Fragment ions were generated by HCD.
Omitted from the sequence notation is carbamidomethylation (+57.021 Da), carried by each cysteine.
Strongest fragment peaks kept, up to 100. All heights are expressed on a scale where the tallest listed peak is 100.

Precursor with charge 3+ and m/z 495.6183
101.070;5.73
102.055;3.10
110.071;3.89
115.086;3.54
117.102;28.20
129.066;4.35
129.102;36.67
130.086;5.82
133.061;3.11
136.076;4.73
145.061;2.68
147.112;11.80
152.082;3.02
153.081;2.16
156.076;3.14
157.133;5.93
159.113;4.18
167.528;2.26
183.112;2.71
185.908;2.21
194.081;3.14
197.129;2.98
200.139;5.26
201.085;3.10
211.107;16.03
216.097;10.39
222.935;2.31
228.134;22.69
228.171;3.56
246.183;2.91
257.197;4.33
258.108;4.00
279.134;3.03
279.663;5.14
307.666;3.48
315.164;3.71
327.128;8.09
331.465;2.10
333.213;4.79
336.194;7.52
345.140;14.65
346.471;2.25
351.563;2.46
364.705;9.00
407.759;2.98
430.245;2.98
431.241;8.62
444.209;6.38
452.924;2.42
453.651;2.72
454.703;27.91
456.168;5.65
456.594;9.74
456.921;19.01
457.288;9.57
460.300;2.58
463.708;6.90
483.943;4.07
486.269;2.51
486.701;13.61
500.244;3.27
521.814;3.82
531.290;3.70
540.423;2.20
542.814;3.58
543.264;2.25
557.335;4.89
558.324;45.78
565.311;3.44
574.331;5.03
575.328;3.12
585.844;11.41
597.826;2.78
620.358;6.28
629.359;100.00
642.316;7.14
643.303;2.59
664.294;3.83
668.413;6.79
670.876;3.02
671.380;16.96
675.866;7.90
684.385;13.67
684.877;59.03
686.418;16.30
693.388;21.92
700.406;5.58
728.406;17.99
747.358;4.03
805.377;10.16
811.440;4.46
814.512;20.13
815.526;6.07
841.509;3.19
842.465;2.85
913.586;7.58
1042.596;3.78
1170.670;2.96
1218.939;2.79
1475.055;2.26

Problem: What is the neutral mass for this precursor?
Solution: M = (m/z − 1.00728) × 3 = 1483.833 Da.

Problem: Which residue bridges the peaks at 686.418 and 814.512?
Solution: Gap 128.094: lysine (K), residue mass 128.095.

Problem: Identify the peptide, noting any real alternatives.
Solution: VQSGAEVKKPGASVK
Conf.: 0.99

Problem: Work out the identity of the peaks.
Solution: 101.070: immonium Q, 102.055: immonium E, 129.066: int(GA), 129.102: y1-H2O, 130.086: y1-NH3, 145.061: int(SG), 147.112: y1, 200.139: a2, 201.085: int(AE), 211.107: b2-NH3, 216.097: int(QS), 228.134: b2, 228.171: y2-H2O, 246.183: y2, 257.197: int(KK), 258.108: int(GAE), 279.663: y6(2+), 315.164: b3, 333.213: y3, 345.140: int(SGAE), 407.759: y8(2+), 457.288: y9(2+), 521.814: y10(2+), 557.335: y11(2+), 558.324: y6, 585.844: y12(2+), 620.358: y13-H2O(2+), 629.359: y13(2+), 668.413: y7-H2O, 684.385: y14-H2O(2+), 684.877: y14-NH3(2+), 686.418: y7, 693.388: y14(2+), 814.512: y8, 913.586: y9, 1170.670: y12

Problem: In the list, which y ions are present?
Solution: y1, y2, y3, y6, y7, y8, y9, y10, y11, y12, y13 and y14.

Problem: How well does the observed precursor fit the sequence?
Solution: The computed m/z is 495.6192; the error is therefore -1.9 ppm.

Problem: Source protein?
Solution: Immunoglobulin heavy variable 1-2 (IGHV1-2, P23083), residues 24 to 38; it is shared, with other genes numbering 5.